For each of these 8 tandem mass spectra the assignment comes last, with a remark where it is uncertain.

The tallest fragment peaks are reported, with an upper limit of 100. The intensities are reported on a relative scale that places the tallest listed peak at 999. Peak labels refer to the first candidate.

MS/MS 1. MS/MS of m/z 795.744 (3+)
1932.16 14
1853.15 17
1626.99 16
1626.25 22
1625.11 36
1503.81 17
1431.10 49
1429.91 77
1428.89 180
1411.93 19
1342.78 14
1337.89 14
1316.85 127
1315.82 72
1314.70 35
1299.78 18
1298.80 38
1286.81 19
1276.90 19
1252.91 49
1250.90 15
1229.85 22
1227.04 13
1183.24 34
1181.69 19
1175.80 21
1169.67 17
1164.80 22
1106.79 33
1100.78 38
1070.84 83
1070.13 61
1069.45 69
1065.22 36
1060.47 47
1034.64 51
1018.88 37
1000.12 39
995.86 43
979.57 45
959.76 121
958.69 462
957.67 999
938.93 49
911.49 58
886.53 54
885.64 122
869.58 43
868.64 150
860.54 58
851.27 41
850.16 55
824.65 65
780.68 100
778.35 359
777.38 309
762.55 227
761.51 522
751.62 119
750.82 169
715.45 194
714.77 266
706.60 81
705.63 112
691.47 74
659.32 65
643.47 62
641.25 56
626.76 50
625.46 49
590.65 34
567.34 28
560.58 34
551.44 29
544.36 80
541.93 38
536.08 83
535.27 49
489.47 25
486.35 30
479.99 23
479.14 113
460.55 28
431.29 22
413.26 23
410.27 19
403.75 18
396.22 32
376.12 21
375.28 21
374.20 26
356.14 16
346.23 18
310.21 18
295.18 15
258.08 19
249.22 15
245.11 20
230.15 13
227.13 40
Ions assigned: 761.51 y6; 860.54 y7 +V; 957.67 y8 +P; 1070.84 y9 +L; 536.08 y9^2; 643.47 y11^2 +SQ; 750.82 y13^2 +SQ; 824.65 y14^2 +F; 938.93 y16^2 +N[Deamidated]L; 995.86 y17^2 +N; 1069.45 y18^2 +F; 625.46 b5; 885.64 b7 +LF; 1100.78 b9 +SQ; 1315.82 b11 +SQ; 1428.89 b12 +L; 714.77 b12^2; 1625.11 b14 +PV; 868.64 b7-NH3; 1298.80 b11-NH3; 762.55 y6 13C; 869.58 b7-NH3 13C; 886.53 b7 13C; 958.69 y8 13C; 1299.78 b11-NH3 13C; 1429.91 b12 13C; 1626.25 b14 13C
Best hit: TFFNN[Deamidated]LFSQSQLPVPEFLQK (0.70); TFFN[Deamidated]NLFSQSQLPVPEFLQK (0.25)
These differ only in where the modification sits.

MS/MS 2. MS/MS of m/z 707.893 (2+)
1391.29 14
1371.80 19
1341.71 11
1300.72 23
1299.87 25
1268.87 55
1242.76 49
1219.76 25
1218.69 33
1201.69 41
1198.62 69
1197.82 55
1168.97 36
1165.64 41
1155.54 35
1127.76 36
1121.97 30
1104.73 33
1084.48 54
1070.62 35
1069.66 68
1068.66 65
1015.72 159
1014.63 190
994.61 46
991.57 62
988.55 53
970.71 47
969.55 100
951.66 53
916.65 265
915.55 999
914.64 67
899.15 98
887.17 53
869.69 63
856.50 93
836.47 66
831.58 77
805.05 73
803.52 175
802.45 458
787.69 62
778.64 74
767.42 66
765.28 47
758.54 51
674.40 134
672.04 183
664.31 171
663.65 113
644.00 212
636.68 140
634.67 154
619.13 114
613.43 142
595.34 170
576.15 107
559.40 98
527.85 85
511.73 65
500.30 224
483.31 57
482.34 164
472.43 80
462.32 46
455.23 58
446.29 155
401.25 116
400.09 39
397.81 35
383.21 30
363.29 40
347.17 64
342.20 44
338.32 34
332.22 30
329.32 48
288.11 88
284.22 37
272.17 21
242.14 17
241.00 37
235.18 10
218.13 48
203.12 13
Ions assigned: 218.13 y2 +AK; 347.17 y3 +E; 446.29 y4 +V; 559.40 y5 +L; 802.45 y8 +N[Deamidated]GA; 915.55 y9 +I; 1014.63 y10 +V; 1127.76 y11 +L; 1242.76 y12 +D; 288.11 b3 +TAD; 401.25 b4 +L; 500.30 b5 +V; 613.43 b6 +I; 856.50 b9 +N[Deamidated]GA; 969.55 b10 +L; 1068.66 b11 +V; 1197.82 b12 +E; 383.21 b4-H2O; 482.34 b5-H2O; 595.34 b6-H2O; 767.42 b8-H2O; 951.66 b10-H2O; 803.52 y8 13C; 916.65 y9 13C; 970.71 b10 13C
Best hit: TADLVIN[Deamidated]GALVEAK (0.95)
Theoretical neutral mass: 1413.7715 Da
Explained intensity: 51%
Order taken from the database: T1-A2, N7-A9, A13-K14

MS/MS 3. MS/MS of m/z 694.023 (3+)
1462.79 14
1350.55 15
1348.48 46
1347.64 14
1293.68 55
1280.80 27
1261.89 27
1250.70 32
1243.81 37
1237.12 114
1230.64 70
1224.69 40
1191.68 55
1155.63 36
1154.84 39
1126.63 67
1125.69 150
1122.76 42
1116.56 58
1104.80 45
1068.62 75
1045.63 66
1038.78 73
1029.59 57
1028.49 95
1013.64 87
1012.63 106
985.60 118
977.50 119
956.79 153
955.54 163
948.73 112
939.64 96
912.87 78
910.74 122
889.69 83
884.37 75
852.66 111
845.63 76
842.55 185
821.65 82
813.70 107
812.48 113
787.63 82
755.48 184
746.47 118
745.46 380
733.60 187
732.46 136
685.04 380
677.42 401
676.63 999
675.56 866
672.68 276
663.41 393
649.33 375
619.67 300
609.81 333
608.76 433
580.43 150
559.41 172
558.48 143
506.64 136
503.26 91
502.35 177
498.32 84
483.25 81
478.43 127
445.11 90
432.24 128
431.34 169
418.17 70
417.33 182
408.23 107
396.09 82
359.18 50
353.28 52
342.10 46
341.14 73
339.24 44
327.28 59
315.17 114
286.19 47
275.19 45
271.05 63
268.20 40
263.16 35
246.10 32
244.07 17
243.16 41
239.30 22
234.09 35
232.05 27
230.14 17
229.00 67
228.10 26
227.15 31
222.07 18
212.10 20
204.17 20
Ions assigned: 275.19 y2 +QK; 502.35 y5 +GAV; 787.63 y8 +VAD; 955.54 y10 +PA; 478.43 y10^2; 663.41 y13^2 +SPE[Carbamidomethyl]; 948.73 y19^2; 353.28 b4; 755.48 b8; 842.55 b9 +S; 1125.69 b11 +PE[Carbamidomethyl]; 1293.68 b13 +PA; 732.46 b15^2 +VA; 939.64 b10 or y19-H2O^2; 1126.63 b11 13C
Best hit: ALPATTEASPE[Carbamidomethyl]PAVADGAVQK (0.30)

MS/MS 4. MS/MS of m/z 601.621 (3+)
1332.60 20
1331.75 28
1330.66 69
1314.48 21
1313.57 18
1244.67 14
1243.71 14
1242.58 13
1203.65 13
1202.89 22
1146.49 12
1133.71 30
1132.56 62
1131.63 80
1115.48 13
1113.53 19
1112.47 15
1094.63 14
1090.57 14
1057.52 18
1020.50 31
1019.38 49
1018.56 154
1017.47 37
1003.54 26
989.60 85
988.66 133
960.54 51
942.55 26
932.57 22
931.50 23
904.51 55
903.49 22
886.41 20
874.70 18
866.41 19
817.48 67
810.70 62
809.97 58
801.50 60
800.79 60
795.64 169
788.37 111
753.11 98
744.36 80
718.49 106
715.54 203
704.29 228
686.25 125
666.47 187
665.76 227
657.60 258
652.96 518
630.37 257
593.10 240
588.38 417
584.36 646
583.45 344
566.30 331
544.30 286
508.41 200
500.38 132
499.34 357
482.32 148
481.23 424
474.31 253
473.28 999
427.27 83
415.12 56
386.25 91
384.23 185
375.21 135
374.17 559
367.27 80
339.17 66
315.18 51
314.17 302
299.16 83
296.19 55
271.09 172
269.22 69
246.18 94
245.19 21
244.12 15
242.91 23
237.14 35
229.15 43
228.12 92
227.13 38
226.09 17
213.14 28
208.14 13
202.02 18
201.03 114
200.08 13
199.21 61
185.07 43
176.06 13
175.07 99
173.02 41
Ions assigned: 374.17 y4; 630.37 y12^2; 809.97 y15^2 +EDN[Deamidated]; 185.07 b2 +SP; 314.17 b3 +E; 544.30 b5 +DN[Deamidated]; 1003.54 b9; 1131.63 b10 +Q; 566.30 b10^2; 715.54 b13^2 +AVK; 299.16 y3-H2O; 583.45 y6-H2O; 584.36 y6-NH3; 296.19 b3-H2O; 375.21 y4 13C; 1132.56 b10 13C
Best hit: SPEDN[Deamidated]SENEQAVKGLGK (0.70)

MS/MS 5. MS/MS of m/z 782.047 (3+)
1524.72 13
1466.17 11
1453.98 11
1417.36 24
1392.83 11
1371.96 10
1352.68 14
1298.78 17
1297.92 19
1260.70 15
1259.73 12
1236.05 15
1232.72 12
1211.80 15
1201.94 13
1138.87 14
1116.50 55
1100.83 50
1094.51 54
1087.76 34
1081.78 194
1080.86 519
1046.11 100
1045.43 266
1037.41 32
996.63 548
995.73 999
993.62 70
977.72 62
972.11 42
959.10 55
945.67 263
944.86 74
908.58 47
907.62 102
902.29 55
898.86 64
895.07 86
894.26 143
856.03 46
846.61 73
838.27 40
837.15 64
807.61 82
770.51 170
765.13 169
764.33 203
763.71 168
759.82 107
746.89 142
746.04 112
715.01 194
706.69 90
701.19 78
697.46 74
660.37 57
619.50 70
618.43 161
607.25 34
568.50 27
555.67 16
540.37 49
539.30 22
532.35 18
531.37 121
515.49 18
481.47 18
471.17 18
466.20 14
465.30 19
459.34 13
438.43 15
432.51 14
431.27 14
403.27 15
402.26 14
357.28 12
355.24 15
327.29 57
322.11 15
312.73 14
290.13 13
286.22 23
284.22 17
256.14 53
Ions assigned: 531.37 y5; 618.43 y6 +S; 846.61 y8 +DI; 993.62 y9 +F; 1094.51 y10 +T; 837.15 y15^2; 894.26 y16^2 +D; 944.86 y17^2 +T; 995.73 y18^2 +T; 1045.43 y19^2 +V; 1080.86 y20^2 +A; 256.14 b3 +LAA; 807.61 b15^2; 907.62 b17^2 +IS; 539.30 b6-H2O; 327.29 a4; 763.71 y14-H2O^2 or y14-NH3^2; 532.35 y5 13C; 619.50 y6 13C
Best hit: LAAVTTDEQGIETFDISGALDR with a sodium ion in place of a proton (+21.982 Da); the site is not settled (0.90)

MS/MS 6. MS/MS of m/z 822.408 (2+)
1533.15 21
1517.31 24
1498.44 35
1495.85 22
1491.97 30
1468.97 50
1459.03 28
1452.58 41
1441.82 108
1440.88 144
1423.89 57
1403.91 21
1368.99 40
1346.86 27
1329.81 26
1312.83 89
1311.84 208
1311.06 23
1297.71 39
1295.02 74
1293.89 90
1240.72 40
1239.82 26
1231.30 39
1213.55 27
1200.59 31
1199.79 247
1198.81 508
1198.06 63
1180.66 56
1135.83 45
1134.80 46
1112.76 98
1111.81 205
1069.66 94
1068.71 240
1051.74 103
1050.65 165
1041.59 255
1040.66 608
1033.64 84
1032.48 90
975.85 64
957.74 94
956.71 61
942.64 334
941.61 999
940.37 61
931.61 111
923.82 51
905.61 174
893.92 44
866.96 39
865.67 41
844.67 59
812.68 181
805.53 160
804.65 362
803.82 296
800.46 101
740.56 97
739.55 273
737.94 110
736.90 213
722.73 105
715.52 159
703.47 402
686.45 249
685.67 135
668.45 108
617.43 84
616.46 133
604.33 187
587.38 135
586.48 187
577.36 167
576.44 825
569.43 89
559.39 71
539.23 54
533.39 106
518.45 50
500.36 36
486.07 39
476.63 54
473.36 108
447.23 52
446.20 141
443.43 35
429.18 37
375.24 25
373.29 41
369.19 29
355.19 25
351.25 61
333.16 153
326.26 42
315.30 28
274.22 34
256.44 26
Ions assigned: 351.25 y3 +FGK; 576.44 y5 +PQ; 739.55 y6 +Y; 941.61 y8 +N[Deamidated]S; 1040.66 y9 +V; 1111.81 y10 +A; 1198.81 y11 +S; 1311.84 y12 +L; 1459.03 y13 +F; 533.39 b5; 604.33 b6 +A; 703.47 b7 +V; 905.61 b9 +N[Deamidated]S; 1068.71 b10 +Y; 1440.88 b13 +PQF; 559.39 y5-NH3; 1180.66 y11-H2O; 315.30 b3-H2O; 586.48 b6-H2O; 686.45 b7-NH3; 800.46 b8-H2O; 1050.65 b10-H2O; 1423.89 b13-NH3; 1293.89 b12 or y12-H2O; 577.36 y5 13C; 740.56 y6 13C; 942.64 y8 13C; 1041.59 y9 13C; 1051.74 b10-H2O 13C; 1069.66 b10 13C; 1112.76 y10 13C; 1199.79 y11 13C; 1312.83 y12 13C
Best hit: NAFLSAVN[Deamidated]SYPQFGK (0.95)
Theoretical neutral mass: 1642.7991 Da
Explained intensity: 60%
Order taken from the database: N1-A2, N8-S9, P11-Q12, G14-K15

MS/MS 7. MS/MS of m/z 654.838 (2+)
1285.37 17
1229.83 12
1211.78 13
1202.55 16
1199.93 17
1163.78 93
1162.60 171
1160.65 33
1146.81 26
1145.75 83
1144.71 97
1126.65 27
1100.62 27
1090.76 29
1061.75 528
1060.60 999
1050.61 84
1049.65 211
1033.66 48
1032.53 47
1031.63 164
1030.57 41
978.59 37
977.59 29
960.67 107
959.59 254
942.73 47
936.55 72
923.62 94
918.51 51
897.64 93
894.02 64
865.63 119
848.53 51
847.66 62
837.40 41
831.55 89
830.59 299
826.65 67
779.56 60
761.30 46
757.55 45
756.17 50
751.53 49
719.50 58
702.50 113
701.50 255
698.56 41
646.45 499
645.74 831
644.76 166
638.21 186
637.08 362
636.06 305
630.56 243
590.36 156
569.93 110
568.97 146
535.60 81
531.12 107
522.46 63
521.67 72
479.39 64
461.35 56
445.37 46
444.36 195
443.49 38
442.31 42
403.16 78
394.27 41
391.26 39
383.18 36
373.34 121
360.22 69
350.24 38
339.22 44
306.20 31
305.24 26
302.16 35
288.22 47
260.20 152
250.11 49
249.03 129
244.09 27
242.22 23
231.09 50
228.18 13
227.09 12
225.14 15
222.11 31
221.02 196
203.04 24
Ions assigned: 260.20 y2 +LK; 373.34 y3 +L; 444.36 y4 +A; 630.56 y5 +E[Carbamidomethyl]; 701.50 y6 +A; 830.59 y7 +E; 959.59 y8 +E; 1060.60 y9 +T; 531.12 y9^2; 350.24 b3 +TFT; 479.39 b4 +E; 936.55 b8; 1049.65 b9 +L; 1162.60 b10 +L; 242.22 y2-H2O; 231.09 b2-H2O; 461.35 b4-H2O; 590.36 b5-H2O; 918.51 b8-H2O; 1031.63 b9-H2O; 1144.71 b10-H2O; 837.40 a7; 645.74 precursor-H2O^2; 445.37 y4 13C; 702.50 y6 13C; 831.55 y7 13C; 960.67 y8 13C; 1032.53 b9-H2O 13C; 1050.61 b9 13C; 1061.75 y9 13C; 1145.75 b10-H2O 13C; 1163.78 b10 13C
Best hit: TFTEEAE[Carbamidomethyl]ALLK (0.75)

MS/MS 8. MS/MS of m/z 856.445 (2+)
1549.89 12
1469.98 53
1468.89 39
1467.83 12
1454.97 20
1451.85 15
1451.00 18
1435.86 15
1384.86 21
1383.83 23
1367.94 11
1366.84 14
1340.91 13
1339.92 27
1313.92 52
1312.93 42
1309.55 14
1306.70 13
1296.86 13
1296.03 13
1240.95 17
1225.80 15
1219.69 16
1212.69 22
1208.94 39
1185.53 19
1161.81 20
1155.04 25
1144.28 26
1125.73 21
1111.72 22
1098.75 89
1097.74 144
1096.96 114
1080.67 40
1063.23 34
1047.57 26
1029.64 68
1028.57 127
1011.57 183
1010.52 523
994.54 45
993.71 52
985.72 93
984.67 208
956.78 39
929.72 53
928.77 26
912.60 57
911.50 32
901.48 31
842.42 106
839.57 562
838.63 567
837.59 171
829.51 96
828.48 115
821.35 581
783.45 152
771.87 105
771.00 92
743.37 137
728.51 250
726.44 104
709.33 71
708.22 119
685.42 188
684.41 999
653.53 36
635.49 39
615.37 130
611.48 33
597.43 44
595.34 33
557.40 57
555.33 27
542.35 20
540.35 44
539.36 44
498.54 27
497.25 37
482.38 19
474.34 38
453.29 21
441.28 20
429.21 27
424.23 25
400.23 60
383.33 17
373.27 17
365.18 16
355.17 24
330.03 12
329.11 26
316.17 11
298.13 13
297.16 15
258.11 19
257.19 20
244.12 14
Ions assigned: 474.34 y4; 684.41 y6 +PI; 783.45 y7 +V; 984.67 y9 +NS; 1097.74 y10 +I; 1312.93 y12 +SQ; 1383.83 y13 +A; 1454.97 y14 +A; 329.11 b3 +[Carbamidomethyl]-AEA; 400.23 b4 +A; 615.37 b6 +SQ; 728.51 b7 +I; 842.42 b8 +N; 1028.57 b10 +SV; 1125.73 b11 +P; 1339.92 b13 +IT; 1468.89 b14 +E; 355.17 y3-H2O; 1080.67 y10-NH3; 597.43 b6-H2O; 911.50 b9-H2O; 912.60 b9-NH3; 1010.52 b10-H2O; 901.48 a9; 685.42 y6 13C; 985.72 y9 13C; 1029.64 b10 13C; 1098.75 y10 13C; 1340.91 b13 13C; 1384.86 y13 13C
Best hit: [Carbamidomethyl]-AEAASQINSVPITEPK (0.75); AE[Carbamidomethyl]AASQINSVPITEPK (0.10)
These differ only in where the modification sits.

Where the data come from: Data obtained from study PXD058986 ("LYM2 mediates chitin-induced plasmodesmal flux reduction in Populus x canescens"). Sample origin: Populus tremula x Populus alba. The study asks whether poplar LYM2 paralogs and PcLYM2-2 splice variants are made as proteins and bind chitin. Leaf protein extracts of soil-grown grey poplar were enriched on chitin magnetic beads, and the pull-downs were separated by SDS-PAGE, digested in-gel and analysed by LC-MS/MS; there is no control group. Digestion protease: trypsin. Run on LTQ Orbitrap Velos. Fragment masses are of low resolution, good to about 0.5 m/z.